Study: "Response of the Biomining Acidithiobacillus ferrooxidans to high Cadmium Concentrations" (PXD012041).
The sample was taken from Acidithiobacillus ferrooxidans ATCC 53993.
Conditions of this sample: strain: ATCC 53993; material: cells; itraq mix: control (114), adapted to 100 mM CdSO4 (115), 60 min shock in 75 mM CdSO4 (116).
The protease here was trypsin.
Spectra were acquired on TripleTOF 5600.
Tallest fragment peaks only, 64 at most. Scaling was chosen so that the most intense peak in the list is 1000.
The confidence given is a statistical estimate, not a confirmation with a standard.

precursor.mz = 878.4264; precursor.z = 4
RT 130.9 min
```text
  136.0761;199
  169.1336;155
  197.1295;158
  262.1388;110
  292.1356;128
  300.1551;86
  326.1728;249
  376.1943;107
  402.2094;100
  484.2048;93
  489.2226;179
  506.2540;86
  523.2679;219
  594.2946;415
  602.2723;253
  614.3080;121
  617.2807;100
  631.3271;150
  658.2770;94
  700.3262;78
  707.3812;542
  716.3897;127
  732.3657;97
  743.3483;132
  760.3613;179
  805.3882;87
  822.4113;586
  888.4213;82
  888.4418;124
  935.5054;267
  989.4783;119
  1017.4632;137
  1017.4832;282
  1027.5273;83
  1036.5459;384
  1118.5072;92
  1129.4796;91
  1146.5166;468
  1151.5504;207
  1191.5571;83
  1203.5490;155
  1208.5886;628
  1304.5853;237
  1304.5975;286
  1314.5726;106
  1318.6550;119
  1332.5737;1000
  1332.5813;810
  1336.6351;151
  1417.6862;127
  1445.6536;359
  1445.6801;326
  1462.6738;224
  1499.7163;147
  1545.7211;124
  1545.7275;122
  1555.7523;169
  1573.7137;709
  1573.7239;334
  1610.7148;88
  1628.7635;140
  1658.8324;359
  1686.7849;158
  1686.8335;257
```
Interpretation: [+144.1021]-SRNEEQEEGEIQIPVEYQGDTLDIAFNSR
Reliability: 0.99
PTMs: an iTRAQ 4-plex tag on the N-terminus; Explained intensity: 64%; Backbone bonds with an ion: 22 of 28; Protein match: Beta sliding clamp (DN052_12735, A0A2W1KDE2)
Peaks accounted for: 376.19 y3, 523.27 y4, 262.14 y4 2+, 594.29 y5, 707.38 y6, 822.41 y7, 935.51 y8, 1036.55 y9, 1151.55 y10, 1208.59 y11, 1336.64 y12, 1499.72 y13, 1628.76 y14, 631.33 b4, 760.36 b5, 888.42 b6, 1017.46 b7, 1146.52 b8, 1203.55 b9, 602.27 b9 2+, 1332.58 b10, 1445.65 b11, 1573.72 b12, 1686.78 b13, 805.39 y7-NH3, 1191.56 y11-NH3, 1318.66 y12-H2O, 1610.71 y14-H2O, 614.31 b4-NH3, 743.35 b5-NH3, 1129.48 b8-NH3, 1314.57 b10-H2O, 658.28 b10-NH3 2+, 989.48 a7, 1304.59 a10, 1545.73 a12, 169.13 int PV-CO, 197.13 int PV, 300.16 int GEI, 326.17 int PVE, 136.08 immonium Y